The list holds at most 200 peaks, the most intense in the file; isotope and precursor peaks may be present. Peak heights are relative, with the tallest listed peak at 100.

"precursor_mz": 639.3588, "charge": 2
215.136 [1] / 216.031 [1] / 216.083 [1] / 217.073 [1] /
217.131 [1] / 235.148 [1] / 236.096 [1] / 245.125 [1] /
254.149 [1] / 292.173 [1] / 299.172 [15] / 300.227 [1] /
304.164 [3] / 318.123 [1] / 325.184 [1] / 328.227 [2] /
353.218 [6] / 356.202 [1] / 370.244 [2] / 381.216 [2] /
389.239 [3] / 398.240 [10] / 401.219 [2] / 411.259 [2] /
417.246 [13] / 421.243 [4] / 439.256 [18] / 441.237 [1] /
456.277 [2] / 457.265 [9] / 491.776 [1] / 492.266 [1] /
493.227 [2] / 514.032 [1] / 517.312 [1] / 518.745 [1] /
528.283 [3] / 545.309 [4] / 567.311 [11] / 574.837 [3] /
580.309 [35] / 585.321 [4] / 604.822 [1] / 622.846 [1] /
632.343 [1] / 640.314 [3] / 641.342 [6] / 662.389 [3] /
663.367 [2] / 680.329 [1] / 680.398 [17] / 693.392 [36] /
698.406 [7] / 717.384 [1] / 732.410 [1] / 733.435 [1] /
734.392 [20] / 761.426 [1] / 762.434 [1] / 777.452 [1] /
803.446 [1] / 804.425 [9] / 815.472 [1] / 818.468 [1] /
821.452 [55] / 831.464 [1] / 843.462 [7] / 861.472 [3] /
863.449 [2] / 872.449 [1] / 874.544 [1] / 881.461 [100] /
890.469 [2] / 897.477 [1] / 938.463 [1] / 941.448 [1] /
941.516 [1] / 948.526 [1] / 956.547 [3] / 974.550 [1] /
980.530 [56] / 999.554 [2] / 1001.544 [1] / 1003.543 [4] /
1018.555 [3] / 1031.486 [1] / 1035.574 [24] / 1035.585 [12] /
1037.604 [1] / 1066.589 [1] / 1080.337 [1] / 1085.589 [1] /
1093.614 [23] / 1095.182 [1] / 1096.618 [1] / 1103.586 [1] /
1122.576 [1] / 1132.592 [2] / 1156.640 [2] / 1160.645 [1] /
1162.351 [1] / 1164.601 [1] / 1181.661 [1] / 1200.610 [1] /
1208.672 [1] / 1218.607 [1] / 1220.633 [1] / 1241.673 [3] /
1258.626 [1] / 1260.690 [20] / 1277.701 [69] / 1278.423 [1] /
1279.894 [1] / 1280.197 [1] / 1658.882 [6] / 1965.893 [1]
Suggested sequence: ELK(+86.04)QLYLER
Confidence: strong
Modifications: hydroxyisobutyrylation on K3; Mass error: +0.3 ppm; Explained intensity: 36%; Backbone bonds with an ion: 7 of 8; Protein match: Actin-related protein 2 (Actr2, P61161); Position in protein: 320-328; Order not fixed by the main ion series: E8-R9
Fragment ions:
ion	m/z
y2	304.16
y3	417.25
y4	580.31
y5	693.39
y6	821.45
y7	1035.59
y8++	574.84
b3	457.27
b4	585.32
b5	698.41
b6	861.47
b7	974.55
y6-H2O	803.45
y6-NH3	804.43
y7-NH3	1018.56
b3-H2O	439.26
b4-H2O	567.31
b5-H2O	680.40
b6-H2O	843.46
b7-H2O	956.55
b8-H2O	1085.59
a2	215.14

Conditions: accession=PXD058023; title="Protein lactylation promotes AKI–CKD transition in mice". The origin of the sample is Mus musculus. The sample: material: kidney. Proteins were cut into peptides with trypsin. Recorded on timsTOF Pro. The peak lists were processed by MaxQuant, which moves fragments of known charge to their 1+ m/z.